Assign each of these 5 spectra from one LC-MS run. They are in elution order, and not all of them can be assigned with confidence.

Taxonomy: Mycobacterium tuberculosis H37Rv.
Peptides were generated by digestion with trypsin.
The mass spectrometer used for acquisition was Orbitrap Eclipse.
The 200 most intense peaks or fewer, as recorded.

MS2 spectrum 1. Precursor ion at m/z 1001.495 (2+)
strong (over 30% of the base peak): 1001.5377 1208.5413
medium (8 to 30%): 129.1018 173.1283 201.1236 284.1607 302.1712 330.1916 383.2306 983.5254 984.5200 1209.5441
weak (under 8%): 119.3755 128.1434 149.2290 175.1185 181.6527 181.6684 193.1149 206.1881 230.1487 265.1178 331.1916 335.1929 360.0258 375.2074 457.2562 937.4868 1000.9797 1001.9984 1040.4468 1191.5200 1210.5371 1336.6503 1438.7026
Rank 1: TVTVYTKPAC[+57.0215]VQC[+57.0215]SATSK selected as M+1 [high]
Formula: C84H141N23O29S2
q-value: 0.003
Species: Mycobacterium tuberculosis
Ions assigned:
129.1018  y1-H2O+
173.1283  a2+
201.1236  b2+
230.1487  internal TK
265.1178  internal YT
284.1607  b3-H2O+
302.1712  b3+
335.1929  y3+
383.2306  b4-H2O+
1040.4468  y9+
1191.5200  y11-NH3+
1208.5413  y11+
1209.5441  y11+ isotope
1210.5371  y11+ 2nd isotope

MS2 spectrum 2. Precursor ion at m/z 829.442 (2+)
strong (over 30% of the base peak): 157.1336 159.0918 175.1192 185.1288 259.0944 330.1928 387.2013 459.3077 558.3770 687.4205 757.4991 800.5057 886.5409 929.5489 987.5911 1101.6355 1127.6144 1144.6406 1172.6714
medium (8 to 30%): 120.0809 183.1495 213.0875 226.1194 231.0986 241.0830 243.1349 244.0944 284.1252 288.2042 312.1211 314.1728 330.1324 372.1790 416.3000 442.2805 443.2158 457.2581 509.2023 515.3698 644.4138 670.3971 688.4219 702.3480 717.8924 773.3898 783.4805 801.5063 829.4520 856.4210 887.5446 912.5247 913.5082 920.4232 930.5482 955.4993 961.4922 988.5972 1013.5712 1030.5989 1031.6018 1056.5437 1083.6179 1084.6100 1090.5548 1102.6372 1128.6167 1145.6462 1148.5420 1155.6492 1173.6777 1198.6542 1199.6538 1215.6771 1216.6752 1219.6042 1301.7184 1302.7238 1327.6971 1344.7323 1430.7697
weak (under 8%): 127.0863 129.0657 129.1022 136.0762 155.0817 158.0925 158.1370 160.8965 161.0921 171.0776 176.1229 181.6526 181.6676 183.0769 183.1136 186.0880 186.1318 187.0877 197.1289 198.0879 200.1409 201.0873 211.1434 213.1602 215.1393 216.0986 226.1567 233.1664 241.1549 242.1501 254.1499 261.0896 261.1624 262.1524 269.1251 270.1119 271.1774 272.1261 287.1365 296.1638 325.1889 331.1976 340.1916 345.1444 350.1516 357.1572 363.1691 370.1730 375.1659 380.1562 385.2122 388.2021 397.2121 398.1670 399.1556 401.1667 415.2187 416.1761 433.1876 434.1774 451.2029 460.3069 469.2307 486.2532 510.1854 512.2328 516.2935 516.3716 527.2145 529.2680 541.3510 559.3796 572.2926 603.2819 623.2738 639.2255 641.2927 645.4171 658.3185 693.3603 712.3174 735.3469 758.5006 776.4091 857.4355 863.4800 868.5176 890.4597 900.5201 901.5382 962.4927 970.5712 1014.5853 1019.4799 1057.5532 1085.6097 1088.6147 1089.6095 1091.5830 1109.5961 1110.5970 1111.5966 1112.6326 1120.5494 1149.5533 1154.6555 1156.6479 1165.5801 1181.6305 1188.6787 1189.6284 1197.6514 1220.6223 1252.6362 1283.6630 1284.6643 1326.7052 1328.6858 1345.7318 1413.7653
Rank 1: ALEEANTELEVK[+43.0058]IR [high]
Formula: C70H120N20O26
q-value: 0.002
Species: Homo sapiens
Ions assigned:
157.1336  a2+
158.0925  y1-NH3+
158.1370  a2+ isotope
175.1192  y1+
176.1229  y1+ isotope
183.0769  internal EA-H2O
185.1288  b2+
186.0880  internal AN
186.1318  b2+ isotope
198.0879  internal NT-H2O
201.0873  internal EA
213.0875  internal TE-H2O
215.1393  internal LE-CO
216.0986  internal NT
231.0986  internal TE
241.0830  internal EE-H2O
243.1349  internal LE
259.0944  internal EE
269.1251  internal ANT-H2O
271.1774  y2-NH3+
287.1365  internal ANT
288.2042  y2+
296.1638  b3-H2O+
312.1211  internal EEA-H2O
314.1728  b3+
330.1324  internal EEA
345.1444  internal NTE
372.1790  internal LEE
415.2187  a4+
442.2805  y3-NH3+
443.2158  b4+
459.3077  y3+
460.3069  y3+ isotope
541.3510  y4-NH3+
558.3770  y4+
559.3796  y4+ isotope
670.3971  y5-NH3+
687.4205  y5+
688.4219  y5+ isotope
712.3174  b7-NH3+
783.4805  y6-NH3+
800.5057  y6+
801.5063  y6+ isotope
829.4520  prec++
912.5247  y7-NH3+
929.5489  y7+
930.5482  y7+ isotope
1013.5712  y8-NH3+
1030.5989  y8+
1031.6018  y8+ isotope
1127.6144  y9-NH3+
1128.6167  y9-NH3+ isotope
1144.6406  y9+
1145.6462  y9+ isotope
1198.6542  y10-NH3+
1199.6538  y10-NH3+ isotope
1215.6771  y10+
1216.6752  y10+ isotope
1326.7052  y11-H2O+
1327.6971  y11-NH3+
1344.7323  y11+
1345.7318  y11+ isotope

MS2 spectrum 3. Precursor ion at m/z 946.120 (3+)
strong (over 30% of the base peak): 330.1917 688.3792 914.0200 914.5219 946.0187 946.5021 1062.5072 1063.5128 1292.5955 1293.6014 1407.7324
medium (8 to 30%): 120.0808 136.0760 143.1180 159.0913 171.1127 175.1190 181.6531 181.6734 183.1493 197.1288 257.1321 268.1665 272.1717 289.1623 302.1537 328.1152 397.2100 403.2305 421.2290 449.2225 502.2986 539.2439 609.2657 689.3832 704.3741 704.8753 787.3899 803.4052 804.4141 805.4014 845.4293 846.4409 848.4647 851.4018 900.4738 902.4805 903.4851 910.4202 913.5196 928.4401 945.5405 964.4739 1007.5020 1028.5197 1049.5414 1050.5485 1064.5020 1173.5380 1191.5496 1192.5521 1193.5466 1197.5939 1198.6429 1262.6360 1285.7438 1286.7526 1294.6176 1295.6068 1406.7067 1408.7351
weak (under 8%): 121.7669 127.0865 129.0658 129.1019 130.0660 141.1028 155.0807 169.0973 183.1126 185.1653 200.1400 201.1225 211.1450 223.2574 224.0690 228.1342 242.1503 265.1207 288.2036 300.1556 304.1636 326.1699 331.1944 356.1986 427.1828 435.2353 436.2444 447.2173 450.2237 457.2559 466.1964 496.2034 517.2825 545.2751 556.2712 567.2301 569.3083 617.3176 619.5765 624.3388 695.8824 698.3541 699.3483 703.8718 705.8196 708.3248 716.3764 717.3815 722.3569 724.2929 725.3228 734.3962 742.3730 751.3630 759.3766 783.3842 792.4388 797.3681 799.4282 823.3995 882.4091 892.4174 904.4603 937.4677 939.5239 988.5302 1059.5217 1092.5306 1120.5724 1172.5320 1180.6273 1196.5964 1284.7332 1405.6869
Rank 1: VAMFPAVEPDDVSALTEC[+57.0215]VDWVVER selected as M+2 [very high]
Formula: C125H192N30O41S2
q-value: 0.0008
Species: Mycobacterium tuberculosis
Ions assigned:
120.0808  F immonium
143.1180  a2+
159.0913  W immonium
171.1127  b2+
175.1190  y1+
268.1665  internal PAV
300.1556  internal AVE
302.1537  b3+
304.1636  y2+
326.1699  internal VEP
328.1152  internal PDD
397.2100  internal PAVE
403.2305  y3+
421.2290  a4+
427.1828  internal PDDV
449.2225  b4+
450.2237  b4+ isotope
502.2986  y4+
617.3176  b6+
688.3792  y5+
689.3832  y5+ isotope
716.3764  b7+
717.3815  b7+ isotope
803.4052  y6+
804.4141  y6+ isotope
823.3995  y14-NH3++
845.4293  b8+
902.4805  y7+
903.4851  y7+ isotope
1062.5072  y8+
1063.5128  y8+ isotope
1172.5320  b11+
1173.5380  y9-H2O+
1191.5496  y9+
1192.5521  y9+ isotope
1193.5466  y9+ 2nd isotope
1292.5955  y10+
1293.6014  y10+ isotope
1405.6869  y11+

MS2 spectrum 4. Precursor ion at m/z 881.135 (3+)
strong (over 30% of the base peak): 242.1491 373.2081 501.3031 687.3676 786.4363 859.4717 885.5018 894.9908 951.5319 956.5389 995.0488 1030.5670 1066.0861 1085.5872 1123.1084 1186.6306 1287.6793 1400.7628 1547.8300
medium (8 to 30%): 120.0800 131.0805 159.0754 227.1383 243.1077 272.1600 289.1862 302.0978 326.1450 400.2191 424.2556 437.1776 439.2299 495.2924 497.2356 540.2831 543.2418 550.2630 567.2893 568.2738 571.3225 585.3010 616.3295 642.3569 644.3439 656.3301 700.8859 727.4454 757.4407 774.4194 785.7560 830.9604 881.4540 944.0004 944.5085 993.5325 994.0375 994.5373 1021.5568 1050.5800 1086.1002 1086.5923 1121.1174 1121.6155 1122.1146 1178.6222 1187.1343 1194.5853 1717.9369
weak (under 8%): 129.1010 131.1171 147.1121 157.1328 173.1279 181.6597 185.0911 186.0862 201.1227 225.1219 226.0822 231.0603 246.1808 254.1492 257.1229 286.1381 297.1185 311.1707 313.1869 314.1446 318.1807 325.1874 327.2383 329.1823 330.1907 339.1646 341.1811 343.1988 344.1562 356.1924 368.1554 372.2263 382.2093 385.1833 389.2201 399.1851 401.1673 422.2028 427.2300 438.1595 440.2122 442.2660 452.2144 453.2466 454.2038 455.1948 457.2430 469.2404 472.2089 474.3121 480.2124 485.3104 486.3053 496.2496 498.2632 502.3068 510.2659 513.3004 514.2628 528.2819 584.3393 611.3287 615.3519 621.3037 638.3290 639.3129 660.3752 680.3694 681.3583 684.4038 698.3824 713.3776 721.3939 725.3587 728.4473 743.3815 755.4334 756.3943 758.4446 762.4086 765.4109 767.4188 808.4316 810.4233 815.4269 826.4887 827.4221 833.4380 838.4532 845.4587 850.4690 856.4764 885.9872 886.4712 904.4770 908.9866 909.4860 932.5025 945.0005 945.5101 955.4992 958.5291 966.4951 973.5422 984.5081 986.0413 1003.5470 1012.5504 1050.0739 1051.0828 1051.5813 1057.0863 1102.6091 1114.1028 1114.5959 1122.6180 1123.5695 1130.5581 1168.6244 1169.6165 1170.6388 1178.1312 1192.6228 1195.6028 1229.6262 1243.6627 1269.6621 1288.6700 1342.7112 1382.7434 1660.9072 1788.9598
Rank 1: DDAVAAIVAW[+3.9949]IADRENAVPTAELVK [very low]
Ions assigned:
129.1010  y1-H2O+
147.1121  y1+
231.0603  b2+
246.1808  y2+
302.0978  b3+
401.1673  b4+
472.2089  b5+
543.2418  b6+
656.3301  b7+
721.3939  y13++
757.4407  y7+
758.4446  y7+ isotope
808.4316  b9-H2O+
944.0004  y17++
944.5085  y17++ isotope
993.5325  y18++
994.0375  y18++ isotope
994.5373  y18++ 2nd isotope
1050.0739  y19++
1050.5800  y19++ isotope
1051.0828  y19++ 2nd isotope
1051.5813  y19++ 3rd isotope
1085.5872  y20++
1121.1174  y21++
1121.6155  y21++ isotope
1122.1146  y21++ 2nd isotope
1122.6180  y21++ 3rd isotope
1170.6388  y11+

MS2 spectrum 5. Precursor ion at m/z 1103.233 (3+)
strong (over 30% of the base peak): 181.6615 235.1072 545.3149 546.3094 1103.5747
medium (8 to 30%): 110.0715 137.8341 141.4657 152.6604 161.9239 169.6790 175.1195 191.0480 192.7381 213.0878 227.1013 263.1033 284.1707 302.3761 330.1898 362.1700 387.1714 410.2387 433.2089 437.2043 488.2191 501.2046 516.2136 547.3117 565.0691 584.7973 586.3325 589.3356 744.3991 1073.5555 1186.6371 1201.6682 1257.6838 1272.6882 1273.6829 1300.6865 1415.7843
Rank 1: DFVAATGANLVTVDAAETFLEALSGVSAPEGKR selected as M+1 [low]; else DFVAATGAN[+0.9840]LVTVDAAETFLEALSGVSAPEGKR [very low]
Ions assigned for the first candidate:
175.1195  y1+
235.1072  a2+
263.1033  b2+
362.1700  b3+
433.2089  b4+
586.3325  y5+
744.3991  y7+
1300.6865  y13+